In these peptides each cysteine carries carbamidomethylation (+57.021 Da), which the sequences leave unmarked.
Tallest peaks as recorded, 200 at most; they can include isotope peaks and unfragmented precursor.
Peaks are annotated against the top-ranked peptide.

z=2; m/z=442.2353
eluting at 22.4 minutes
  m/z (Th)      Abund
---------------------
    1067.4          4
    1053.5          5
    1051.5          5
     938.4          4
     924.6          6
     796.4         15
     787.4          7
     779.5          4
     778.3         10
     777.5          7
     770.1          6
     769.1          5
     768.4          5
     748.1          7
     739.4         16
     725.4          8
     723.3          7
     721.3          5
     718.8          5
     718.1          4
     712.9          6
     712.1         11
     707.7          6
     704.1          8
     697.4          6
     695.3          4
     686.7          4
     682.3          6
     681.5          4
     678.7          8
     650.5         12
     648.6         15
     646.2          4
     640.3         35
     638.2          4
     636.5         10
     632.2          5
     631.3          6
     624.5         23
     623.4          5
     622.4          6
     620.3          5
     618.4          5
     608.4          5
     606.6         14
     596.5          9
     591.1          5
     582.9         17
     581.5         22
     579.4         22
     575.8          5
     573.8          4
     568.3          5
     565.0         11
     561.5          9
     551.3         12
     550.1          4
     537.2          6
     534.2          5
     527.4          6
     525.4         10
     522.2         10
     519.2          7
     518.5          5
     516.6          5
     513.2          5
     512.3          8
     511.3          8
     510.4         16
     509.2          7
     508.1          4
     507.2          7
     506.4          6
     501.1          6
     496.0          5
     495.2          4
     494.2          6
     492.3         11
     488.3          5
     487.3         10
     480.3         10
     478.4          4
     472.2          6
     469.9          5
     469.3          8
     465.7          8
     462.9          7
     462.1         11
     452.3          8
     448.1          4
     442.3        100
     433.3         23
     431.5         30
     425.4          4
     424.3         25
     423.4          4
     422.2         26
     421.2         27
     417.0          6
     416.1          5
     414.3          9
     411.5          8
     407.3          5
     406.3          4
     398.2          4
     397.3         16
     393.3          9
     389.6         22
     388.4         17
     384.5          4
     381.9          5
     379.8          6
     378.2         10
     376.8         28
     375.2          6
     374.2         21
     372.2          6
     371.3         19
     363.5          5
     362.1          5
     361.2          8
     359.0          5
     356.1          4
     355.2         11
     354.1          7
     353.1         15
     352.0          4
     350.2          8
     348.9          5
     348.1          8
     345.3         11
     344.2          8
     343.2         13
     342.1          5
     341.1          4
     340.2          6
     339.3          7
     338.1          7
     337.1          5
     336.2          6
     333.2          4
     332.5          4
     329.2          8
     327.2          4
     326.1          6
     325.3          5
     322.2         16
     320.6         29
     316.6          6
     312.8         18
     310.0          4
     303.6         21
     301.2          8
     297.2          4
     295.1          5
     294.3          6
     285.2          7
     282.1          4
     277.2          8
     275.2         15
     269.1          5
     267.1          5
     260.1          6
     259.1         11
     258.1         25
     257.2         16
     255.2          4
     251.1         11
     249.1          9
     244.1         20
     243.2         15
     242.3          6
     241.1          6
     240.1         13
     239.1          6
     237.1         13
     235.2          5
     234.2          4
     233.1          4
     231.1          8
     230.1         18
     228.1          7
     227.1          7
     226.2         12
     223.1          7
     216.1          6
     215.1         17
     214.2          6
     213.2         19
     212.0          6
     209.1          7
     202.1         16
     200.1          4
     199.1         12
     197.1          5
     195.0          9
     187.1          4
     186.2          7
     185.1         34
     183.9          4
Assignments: 397.3 y4, 510.4 y5, 581.5 y6, 739.4 y8, 796.4 y9, 202.1 b3, 374.2 b5, 624.5 b7, 285.2 b4-18, 433.3 p-18^2+, 375.2 b5 isotope, 398.2 y4 isotope
Best candidate: SGGTALHVAA
Probability: 0.99
Modifications: none | Molecular formula: C37H62N12O13 | Calculated monoisotopic mass: 882.4559 Da | Bond coverage: 7 of 9 | Order not fixed by the main ion series: V8-A10

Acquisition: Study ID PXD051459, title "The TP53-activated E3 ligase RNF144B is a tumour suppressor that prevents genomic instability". The biological source of the sample is Mus musculus. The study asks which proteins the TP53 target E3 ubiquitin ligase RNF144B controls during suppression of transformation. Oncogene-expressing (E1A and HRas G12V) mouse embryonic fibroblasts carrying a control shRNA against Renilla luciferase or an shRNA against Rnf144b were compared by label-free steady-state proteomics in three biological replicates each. Sample details: material: oncogene-expressing (E1A, HRas G12V) mouse embryonic fibroblasts; genotype: control shRNA (Renilla); medium: DMEM with 10% FBS. Peptides were generated by digestion with trypsin. Acquired on Orbitrap Eclipse with HCD. Expect fragment mass errors of up to 0.5 m/z.